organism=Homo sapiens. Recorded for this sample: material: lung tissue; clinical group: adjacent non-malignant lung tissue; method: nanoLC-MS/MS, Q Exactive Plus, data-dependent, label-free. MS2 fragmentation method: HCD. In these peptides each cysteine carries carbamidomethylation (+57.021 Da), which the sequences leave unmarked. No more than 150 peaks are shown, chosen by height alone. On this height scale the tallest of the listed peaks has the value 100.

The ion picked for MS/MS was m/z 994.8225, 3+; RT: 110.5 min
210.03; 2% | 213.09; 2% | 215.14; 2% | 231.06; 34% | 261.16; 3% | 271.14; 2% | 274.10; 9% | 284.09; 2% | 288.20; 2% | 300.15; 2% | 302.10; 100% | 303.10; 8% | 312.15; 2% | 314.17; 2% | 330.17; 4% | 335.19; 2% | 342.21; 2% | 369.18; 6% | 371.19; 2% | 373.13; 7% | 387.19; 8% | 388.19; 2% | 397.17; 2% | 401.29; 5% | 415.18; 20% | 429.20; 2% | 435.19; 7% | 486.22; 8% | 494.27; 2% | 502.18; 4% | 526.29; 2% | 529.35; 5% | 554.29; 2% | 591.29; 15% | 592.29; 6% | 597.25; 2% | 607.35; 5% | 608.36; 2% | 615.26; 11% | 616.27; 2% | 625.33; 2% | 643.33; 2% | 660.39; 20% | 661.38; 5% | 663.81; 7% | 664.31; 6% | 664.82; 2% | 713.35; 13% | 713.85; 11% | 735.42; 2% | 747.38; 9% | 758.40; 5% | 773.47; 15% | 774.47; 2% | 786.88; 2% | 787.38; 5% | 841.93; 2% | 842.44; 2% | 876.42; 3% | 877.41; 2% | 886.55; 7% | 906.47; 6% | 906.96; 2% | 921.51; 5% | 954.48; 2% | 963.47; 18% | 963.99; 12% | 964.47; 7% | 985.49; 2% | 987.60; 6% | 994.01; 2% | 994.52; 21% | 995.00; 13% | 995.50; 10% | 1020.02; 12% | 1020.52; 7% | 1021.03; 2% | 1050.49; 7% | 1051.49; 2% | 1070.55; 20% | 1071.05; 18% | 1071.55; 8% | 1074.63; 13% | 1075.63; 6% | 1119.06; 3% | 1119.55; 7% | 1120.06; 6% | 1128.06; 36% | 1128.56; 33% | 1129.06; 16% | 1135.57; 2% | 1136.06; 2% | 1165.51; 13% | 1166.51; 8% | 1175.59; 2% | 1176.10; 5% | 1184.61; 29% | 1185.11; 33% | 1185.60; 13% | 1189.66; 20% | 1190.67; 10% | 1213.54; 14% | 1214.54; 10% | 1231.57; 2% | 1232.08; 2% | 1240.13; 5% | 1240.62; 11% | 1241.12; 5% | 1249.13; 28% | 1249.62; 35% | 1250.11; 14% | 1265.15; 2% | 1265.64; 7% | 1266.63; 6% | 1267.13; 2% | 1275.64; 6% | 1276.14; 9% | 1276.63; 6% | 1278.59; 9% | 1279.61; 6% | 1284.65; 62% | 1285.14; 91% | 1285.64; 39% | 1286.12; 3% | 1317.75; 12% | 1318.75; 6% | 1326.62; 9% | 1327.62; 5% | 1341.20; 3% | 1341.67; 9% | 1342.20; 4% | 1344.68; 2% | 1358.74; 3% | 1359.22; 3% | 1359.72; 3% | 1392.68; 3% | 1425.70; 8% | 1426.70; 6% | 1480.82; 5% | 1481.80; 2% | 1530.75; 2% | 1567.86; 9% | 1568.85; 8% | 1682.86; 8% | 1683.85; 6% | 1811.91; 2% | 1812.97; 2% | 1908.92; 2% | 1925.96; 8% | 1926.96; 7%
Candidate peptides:
#1 DDAIAELDTLNEDSYKDSTLIMQLLR (confident)
PTMs: none | Precursor mass error: -2.8 ppm | Cleavages seen: 23 of 25 | Observed mass: 2981.446 Da
Peaks accounted for:
mz,ion
215.14,int. TL
231.06,b2
274.10,a3
284.09,b3-H2O
288.20,y2
300.15,int. DAI
302.10,b3
303.10,b3 isotope
312.15,int. LDT-H2O
314.17,int. IAE
330.17,int. LDT
371.19,int. DAIA
387.19,a4
388.19,a4 isotope
397.17,b4-H2O
401.29,y3
415.18,b4
429.20,int. AELD
486.22,b5
529.35,y4
597.25,b6-H2O
615.26,b6
616.27,b6 isotope
660.39,y5
661.38,y5 isotope
773.47,y6
774.47,y6 isotope
841.93,y14++
886.55,y7
906.47,y15++
954.48,y16-H2O++
987.60,y8
1020.02,y17++
1020.52,y17++ isotope
1070.55,y18++
1071.05,y18++ isotope
1071.55,y18++ 2nd isotope
1074.63,y9
1075.63,y9 isotope
1119.06,y19-H2O++
1119.55,y19-NH3++
1120.06,y19-NH3++ isotope
1128.06,y19++
1128.56,y19++ isotope
1129.06,y19++ 2nd isotope
1175.59,y20-H2O++
1176.10,y20-NH3++
1184.61,y20++
1185.11,y20++ isotope
1185.60,y20++ 2nd isotope
1189.66,y10
1190.67,y10 isotope
1240.13,y21-H2O++
1240.62,y21-NH3++
1241.12,y21-NH3++ isotope
1249.13,y21++
1249.62,y21++ isotope
1275.64,y22-H2O++
1276.14,y22-H2O++ isotope
1276.63,y22-H2O++ 2nd isotope
1284.65,y22++
1317.75,y11
1318.75,y11 isotope
1341.20,y23++
1425.70,y25-NH3++
1480.82,y12
1567.86,y13
1568.85,y13 isotope
1682.86,y14
1811.91,y15
1908.92,y16-NH3
1925.96,y16
1926.96,y16 isotope